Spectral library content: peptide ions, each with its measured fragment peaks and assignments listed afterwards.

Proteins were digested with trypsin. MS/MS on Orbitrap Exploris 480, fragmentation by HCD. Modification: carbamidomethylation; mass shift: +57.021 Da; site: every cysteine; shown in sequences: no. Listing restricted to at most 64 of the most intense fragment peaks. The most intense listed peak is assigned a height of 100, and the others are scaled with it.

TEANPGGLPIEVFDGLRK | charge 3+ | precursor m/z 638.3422
101.071 11
102.055 17 "immonium E"
110.071 8
120.081 40 "immonium F"
129.102 29 "y_1-H2O"
136.076 10
140.070 8
147.113 15 "y_1"
155.082 9 "internal-PG"
157.134 10
168.066 9
169.061 13
173.092 9 "internal-EA-CO"
175.119 10
183.149 15 "internal-LP-CO"
185.092 9
185.128 11
186.087 28 "internal-AN"
201.086 11 "internal-EA"
203.102 66 "a_2"
211.144 10 "internal-LP"
212.102 21 "internal-NP"
214.118 10
215.139 9
230.113 8
231.097 100 "b_2"
232.140 8
242.150 20
284.123 8 "b_3-H2O"
297.191 39
302.134 30 "b_3"
325.186 34 "internal-PGGL"
371.156 9
416.177 18 "b_4"
473.319 20 "y_4"
489.279 8
587.335 23 "y_10++"
588.330 19
603.324 17
700.895 10 "y_13++"
735.413 26 "y_6"
736.394 16
749.424 67 "y_14++"
750.412 30
774.415 8
806.945 9
834.472 13
835.461 11
841.960 8 "y_16++"
842.464 11 "y_16++ 13C"
844.436 9
860.507 10
861.510 13
878.517 19
887.503 24
892.466 10
901.467 9
957.413 9
963.517 17 "y_8"
1034.574 11
1053.504 12
1070.498 9
1092.547 10
1173.662 83 "y_10"
Confidence: near certain, 99%